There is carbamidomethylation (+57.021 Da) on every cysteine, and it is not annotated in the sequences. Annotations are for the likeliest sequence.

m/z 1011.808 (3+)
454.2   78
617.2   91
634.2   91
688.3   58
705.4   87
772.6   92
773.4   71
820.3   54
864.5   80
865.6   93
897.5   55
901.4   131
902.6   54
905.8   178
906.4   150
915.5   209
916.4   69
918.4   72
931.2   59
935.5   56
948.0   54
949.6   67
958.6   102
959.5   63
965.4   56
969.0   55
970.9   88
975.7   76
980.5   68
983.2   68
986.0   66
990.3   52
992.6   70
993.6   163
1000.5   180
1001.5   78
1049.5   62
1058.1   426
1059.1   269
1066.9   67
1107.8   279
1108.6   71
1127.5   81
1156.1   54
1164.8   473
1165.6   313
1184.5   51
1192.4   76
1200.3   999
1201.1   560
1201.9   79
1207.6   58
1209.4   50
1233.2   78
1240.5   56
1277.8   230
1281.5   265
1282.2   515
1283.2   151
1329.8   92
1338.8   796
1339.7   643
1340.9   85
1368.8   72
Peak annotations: 1200.3 -> y22^2; 1338.8 -> y24^2; 1164.8 -> y21^2 or b22^2; 1058.1 -> y19^2; 1107.8 -> y20^2; 1281.5 -> y23^2; 915.5 -> y16^2; 1000.5 -> y18^2; 906.4 -> y16-H2O^2; 901.4 -> b9-NH3; 1329.8 -> y24-H2O^2; 617.2 -> b6-NH3; 634.2 -> b6; 705.4 -> y6 or b7; 454.2 -> b5-NH3; 935.5 -> y8; 902.6 -> b9-NH3 isotope
Sequence: GADINYANVDGLTALHQACIDDNVDMVK picked at isotope +1 - probable
Mods: only the fixed ones; Formula: C127H202N36O46S2; Share of listed intensity explained: 44%; Cleavages seen: 8 of 27; Protein: Protein phosphatase 1 regulatory subunit 12A (Ppp1r12a, Q9DBR7); Residues: 63-90; Protein's organism: Mus musculus; Precursor neutral mass: 3032.402 Da (M+1 peak); Stretches of unproven order: G1-I4, A7-N8, G11-L12, T13-I20, D21-K28

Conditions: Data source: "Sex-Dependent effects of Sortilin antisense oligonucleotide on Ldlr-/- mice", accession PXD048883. In terms of species, the sample is from Mus musculus. Sample conditions: material: aortic arch; genotype: Ldlr knockout; medium: high-fat diet; time: 15 weeks of treatment; treatment: control antisense oligonucleotide (ASO-CT). Digest: trypsin. These are CID spectra acquired on Orbitrap Fusion Lumos. The fragment scans are low resolution (about ±0.5 m/z).